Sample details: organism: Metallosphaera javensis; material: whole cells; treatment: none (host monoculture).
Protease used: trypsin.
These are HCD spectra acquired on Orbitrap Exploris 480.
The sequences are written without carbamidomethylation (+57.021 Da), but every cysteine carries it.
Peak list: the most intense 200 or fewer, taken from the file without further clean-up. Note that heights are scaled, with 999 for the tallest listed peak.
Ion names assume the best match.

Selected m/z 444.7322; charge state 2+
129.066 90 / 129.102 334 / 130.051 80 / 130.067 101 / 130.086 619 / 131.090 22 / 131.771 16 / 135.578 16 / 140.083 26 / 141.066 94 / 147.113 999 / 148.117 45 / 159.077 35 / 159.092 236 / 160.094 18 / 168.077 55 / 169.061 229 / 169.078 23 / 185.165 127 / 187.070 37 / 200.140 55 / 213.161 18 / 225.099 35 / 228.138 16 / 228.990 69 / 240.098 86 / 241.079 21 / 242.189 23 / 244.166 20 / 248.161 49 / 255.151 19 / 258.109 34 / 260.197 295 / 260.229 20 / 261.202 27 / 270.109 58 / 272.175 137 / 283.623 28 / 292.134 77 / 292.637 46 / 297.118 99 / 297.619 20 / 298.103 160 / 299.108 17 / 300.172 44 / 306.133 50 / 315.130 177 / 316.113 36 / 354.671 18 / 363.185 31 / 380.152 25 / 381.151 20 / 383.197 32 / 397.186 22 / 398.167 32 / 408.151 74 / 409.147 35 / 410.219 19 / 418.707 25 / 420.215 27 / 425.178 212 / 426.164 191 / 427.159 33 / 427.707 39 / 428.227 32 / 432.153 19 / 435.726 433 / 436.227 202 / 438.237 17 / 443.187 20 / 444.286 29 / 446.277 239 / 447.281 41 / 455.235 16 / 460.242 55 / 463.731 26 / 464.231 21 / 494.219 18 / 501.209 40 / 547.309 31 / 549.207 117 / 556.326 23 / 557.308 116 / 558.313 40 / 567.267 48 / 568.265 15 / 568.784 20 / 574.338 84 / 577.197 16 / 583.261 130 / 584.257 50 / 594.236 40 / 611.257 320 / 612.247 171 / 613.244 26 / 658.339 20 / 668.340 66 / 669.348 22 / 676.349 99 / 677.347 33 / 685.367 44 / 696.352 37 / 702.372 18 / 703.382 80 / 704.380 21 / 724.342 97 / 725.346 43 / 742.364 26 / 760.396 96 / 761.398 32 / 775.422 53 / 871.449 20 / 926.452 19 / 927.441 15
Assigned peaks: y1 (147.113), y2 (260.197), y4 (574.338), y5 (703.382), y6 (760.396), b3 (315.130), b6 (742.364), y1-H2O (129.102), y1-NH3 (130.086), y2-H2O (242.189), y4-H2O (556.326), y4-NH3 (557.308), y5-H2O (685.367), b2-H2O (168.077), b2-NH3 (169.061), b3-H2O (297.118), b3-NH3 (298.103), b4-H2O (425.178), b4-NH3 (426.164), b5-H2O (611.257), b5-NH3 (612.247), b6-H2O (724.342), parent-H2O^2 (435.726), internal-GE-CO (159.077), internal-GE (187.070), internal-EQ-H2O (240.098), internal-EQ (258.109), internal-WI-CO (272.175), internal-WI (300.172), internal-QWI (428.227), internal-GEQW (501.209), W immonium (159.092), y1-NH3 13C (131.090), y1 13C (148.117), W immonium 13C (160.094), y2 13C (261.202), b3-NH3 13C (299.108), parent-H2O^2 13C (436.227), y4-NH3 13C (558.313), y5 13C (704.380), b6-H2O 13C (725.346), y6 13C (761.398)
Plausible peptides: {"QGEQWIK": "98%"}
PTMs: none | Formula: C40H61N11O12 | Calculated monoisotopic mass: 887.4501 Da | Mass error: -0.3 ppm | Observed mass: 887.450 Da